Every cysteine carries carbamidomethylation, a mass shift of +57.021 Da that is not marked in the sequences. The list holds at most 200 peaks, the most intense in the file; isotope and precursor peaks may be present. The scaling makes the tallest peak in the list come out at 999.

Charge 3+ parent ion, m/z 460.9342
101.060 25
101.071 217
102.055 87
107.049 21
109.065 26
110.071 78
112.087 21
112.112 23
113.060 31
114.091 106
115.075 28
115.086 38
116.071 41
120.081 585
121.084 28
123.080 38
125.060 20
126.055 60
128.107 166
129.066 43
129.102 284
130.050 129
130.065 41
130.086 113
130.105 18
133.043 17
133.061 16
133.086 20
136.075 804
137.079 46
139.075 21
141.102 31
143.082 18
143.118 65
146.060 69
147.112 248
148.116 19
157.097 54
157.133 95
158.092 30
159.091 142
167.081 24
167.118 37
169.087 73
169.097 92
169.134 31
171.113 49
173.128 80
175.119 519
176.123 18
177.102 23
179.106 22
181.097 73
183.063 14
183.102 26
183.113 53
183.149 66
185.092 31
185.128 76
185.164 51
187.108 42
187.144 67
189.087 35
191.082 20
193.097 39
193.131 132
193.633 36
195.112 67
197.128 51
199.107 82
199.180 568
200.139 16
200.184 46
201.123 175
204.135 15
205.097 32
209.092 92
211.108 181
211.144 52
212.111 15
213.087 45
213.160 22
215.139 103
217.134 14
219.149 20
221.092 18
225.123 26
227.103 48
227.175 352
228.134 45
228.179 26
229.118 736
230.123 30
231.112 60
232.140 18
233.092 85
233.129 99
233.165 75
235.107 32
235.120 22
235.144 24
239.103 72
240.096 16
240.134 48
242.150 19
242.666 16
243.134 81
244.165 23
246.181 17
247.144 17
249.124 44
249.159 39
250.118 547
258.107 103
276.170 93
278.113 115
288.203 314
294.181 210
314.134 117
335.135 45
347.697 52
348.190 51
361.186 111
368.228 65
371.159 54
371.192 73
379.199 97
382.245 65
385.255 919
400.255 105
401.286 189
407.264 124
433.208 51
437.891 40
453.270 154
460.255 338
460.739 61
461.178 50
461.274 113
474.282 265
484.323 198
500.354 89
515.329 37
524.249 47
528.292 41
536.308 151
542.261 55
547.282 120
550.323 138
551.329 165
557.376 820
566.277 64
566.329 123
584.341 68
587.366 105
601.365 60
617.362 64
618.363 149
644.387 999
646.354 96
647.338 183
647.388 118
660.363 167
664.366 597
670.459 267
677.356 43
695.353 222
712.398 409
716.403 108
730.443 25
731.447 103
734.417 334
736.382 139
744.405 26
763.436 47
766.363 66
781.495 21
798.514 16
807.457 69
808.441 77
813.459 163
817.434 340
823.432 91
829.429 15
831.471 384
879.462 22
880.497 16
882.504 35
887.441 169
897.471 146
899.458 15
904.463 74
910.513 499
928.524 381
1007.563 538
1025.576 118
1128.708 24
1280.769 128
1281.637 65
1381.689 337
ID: ILEPPPSYVPIR, 99%
Formula: C66H105N15O17 | Calculated monoisotopic mass: 1379.7813 Da | Error: -0.4 ppm | Explained intensity: 29% | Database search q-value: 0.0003
Interpreted peaks:
102.06 immonium E
112.09 immonium R-NH3
136.08 immonium Y
137.08 immonium Y iso1
158.09 y1-NH3
175.12 y1
176.12 y1 iso1
193.13 y3++
193.63 y3++ iso1
199.18 a2
200.18 a2 iso1
227.18 b2
228.18 b2 iso1
242.67 y4++
288.20 y2
368.23 y3-NH3
379.20 int(PPPS)
385.26 y3
453.27 b4
484.32 y4
542.26 int(PPPSY)
550.32 b5
716.40 b7-H2O
813.46 y7-H2O
831.47 y7
879.46 b8-H2O
897.47 b8
910.51 y8-H2O
928.52 y8
1007.56 y9-H2O
1025.58 y9

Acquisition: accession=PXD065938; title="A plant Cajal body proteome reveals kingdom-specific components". The sample analysed here came from Nicotiana benthamiana. Recorded for this sample: material: leaf nuclear fractions and isolated Cajal bodies; extract: fluorescence-activated sorted nuclei and particles, crosslink reversed; method: label-free, Orbitrap Exploris 480, top20 HCD; pooled peak list. Digest: trypsin. The peak lists were processed by MaxQuant, which moves fragments of known charge to their 1+ m/z.